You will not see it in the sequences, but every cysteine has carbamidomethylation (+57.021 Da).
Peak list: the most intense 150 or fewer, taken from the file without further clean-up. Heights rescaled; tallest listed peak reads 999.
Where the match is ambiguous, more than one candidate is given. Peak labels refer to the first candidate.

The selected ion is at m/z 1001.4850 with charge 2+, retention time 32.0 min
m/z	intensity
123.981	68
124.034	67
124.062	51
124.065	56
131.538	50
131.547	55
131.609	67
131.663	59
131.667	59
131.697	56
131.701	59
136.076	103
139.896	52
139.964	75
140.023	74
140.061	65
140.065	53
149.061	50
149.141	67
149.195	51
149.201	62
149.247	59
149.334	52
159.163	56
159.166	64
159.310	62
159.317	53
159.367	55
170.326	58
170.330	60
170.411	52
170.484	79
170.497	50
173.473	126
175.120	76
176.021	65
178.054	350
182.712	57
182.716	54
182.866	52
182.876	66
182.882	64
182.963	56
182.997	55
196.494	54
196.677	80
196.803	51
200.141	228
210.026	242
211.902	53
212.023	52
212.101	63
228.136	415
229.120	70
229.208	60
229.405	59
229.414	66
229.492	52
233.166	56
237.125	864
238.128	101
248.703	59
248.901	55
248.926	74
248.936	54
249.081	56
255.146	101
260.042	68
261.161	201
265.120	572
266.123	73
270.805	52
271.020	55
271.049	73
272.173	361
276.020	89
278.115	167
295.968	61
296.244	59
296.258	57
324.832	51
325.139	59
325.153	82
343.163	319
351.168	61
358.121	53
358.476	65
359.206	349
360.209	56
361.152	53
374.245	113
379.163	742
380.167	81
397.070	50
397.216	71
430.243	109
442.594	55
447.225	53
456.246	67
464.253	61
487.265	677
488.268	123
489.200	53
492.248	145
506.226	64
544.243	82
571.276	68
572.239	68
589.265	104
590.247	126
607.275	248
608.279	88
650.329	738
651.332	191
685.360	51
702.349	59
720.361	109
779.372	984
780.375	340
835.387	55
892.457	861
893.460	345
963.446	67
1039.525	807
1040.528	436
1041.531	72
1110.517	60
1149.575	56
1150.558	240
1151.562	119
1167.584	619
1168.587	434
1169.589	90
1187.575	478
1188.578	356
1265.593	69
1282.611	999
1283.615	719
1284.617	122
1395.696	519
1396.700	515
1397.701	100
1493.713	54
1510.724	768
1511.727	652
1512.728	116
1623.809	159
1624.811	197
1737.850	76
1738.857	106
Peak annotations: 175.120 = y1 +R; 272.173 = y2 +P; 359.206 = y3 +S; 430.243 = y4 +A; 487.265 = y5 +G; 650.329 = y6 +Y; 779.372 = y7 +E; 892.457 = y8 +I; 1039.525 = y9 +F; 1167.584 = y10 +Q; 1282.611 = y11 +D; 1395.696 = y12 +L; 1510.724 = y13 +D; 1623.809 = y14 +L; 1737.850 = y15 +N; 265.120 = b2 +TY; 379.163 = b3 +N; 492.248 = b4 +L; 607.275 = b5 +D; 720.361 = b6 +L; 835.387 = b7 +D; 963.446 = b8 +Q; 1110.517 = b9 +F; 255.146 = y2-NH3; 1149.575 = y10-H2O; 1150.558 = y10-NH3; 1265.593 = y11-NH3; 361.152 = b3-H2O; 589.265 = b5-H2O; 590.247 = b5-NH3; 702.349 = b6-H2O; 237.125 = a2; 351.168 = a3; 464.253 = a4; 200.141 = NL-CO internal; 228.136 = NL internal; 229.120 = LD internal; 233.166 = FI-CO internal; 261.161 = FI internal; 278.115 = YN internal; 343.163 = NLD internal; 456.246 = NLDL internal; 506.226 = YNLD internal; 136.076 = imm Y; 238.128 = a2 13C; 266.123 = b2 13C; 360.209 = y3 13C; 380.167 = b3 13C; 488.268 = y5 13C; 608.279 = b5 13C; 651.332 = y6 13C; 780.375 = y7 13C; 893.460 = y8 13C; 1040.528 = y9 13C; 1041.531 = y9 13C2; 1151.562 = y10-NH3 13C; 1168.587 = y10 13C; 1169.589 = y10 13C2; 1283.615 = y11 13C; 1284.617 = y11 13C2; 1396.700 = y12 13C; 1397.701 = y12 13C2; 1511.727 = y13 13C; 1512.728 = y13 13C2; 1624.811 = y14 13C; 1738.857 = y15 13C
Ranked matches:
#1 TYNLDLDQFIEYGASPR	99%
Elemental formula: C90H132N22O30; Error: +3.7 ppm; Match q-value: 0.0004; Organism: Kuenenia stuttgartiensis; Neutral mass: 2000.955 Da

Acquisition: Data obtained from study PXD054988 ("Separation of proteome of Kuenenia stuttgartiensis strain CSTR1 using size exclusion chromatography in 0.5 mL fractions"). Source species: Candidatus Kuenenia stuttgartensis. Sample conditions: run type: fraction series; strain: CSTR1; material: cell extract; extract: size exclusion fraction F18 (0.5 mL); fraction: F18. Digestion of the proteins employed trypsin. Fragmentation: HCD; instrument: Orbitrap Fusion.